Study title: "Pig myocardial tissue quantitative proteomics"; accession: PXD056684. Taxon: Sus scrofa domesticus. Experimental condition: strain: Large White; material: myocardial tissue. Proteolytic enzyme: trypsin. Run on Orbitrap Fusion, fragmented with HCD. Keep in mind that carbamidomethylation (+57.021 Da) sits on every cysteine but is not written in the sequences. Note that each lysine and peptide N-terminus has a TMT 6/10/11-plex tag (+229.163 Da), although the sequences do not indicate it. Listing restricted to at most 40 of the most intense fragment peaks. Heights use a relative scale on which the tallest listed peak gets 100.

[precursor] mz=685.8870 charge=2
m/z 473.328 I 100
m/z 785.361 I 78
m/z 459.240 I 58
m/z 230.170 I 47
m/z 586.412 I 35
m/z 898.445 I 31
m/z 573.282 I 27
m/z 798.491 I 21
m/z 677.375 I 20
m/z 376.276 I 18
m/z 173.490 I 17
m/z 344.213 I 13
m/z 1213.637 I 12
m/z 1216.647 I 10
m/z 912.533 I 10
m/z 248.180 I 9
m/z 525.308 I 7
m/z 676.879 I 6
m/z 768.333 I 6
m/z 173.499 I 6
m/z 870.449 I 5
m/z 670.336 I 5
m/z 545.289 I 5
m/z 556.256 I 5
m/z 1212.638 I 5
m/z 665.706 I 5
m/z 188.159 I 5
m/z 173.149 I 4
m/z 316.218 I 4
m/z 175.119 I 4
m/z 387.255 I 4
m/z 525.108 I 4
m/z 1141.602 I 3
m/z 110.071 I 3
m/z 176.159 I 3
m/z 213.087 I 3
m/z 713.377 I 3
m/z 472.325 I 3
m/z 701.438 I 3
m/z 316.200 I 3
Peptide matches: {"NDNPDIPK": "99%"}
Share of listed intensity explained: 82%
Bond coverage: 7 of 7
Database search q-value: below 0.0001
Neutral mass: 1369.759 Da
Stretches of unproven order: none
Assigned peaks: 473.328 = y2, 785.361 = b5, 459.240 = b2, 230.170 = tag ion, 586.412 = y3, 898.445 = b6, 573.282 = b3, 798.491 = y5, 677.375 = precursor-NH3^2, 376.276 = y1, 344.213 = b1, 912.533 = y6, 676.879 = precursor-H2O^2, 768.333 = b5-NH3, 870.449 = a6, 670.336 = b4, 545.289 = a3, 556.256 = b3-NH3, 316.218 = a1, 213.087 = PD internal, 701.438 = y4